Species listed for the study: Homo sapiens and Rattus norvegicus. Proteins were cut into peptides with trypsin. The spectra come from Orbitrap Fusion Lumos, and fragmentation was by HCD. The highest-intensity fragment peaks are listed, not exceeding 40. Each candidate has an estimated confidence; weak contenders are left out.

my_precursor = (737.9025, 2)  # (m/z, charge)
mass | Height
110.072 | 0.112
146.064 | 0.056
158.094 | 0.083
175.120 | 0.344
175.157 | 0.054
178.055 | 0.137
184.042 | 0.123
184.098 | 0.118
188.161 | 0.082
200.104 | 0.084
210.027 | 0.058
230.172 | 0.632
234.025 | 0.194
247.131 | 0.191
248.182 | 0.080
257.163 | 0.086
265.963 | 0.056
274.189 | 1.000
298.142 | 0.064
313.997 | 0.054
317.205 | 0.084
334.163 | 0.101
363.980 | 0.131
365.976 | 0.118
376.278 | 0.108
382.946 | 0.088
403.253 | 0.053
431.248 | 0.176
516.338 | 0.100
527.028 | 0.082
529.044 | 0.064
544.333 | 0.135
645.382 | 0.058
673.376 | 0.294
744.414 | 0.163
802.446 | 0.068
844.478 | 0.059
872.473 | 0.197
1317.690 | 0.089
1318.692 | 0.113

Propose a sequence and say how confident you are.
(tmt)-SNLEAQITDVR, probability 0.90

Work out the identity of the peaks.
158.094 -> y1-NH3 | 175.120 -> y1 | 200.104 -> internal AQ | 230.172 -> whole tag | 257.163 -> y2-NH3 | 274.189 -> y2 | 317.205 -> b1 | 403.253 -> a2 | 431.248 -> b2 | 516.338 -> a3 | 544.333 -> b3 | 645.382 -> a4 | 673.376 -> b4 | 744.414 -> b5 | 802.446 -> y7 | 844.478 -> a6 | 872.473 -> b6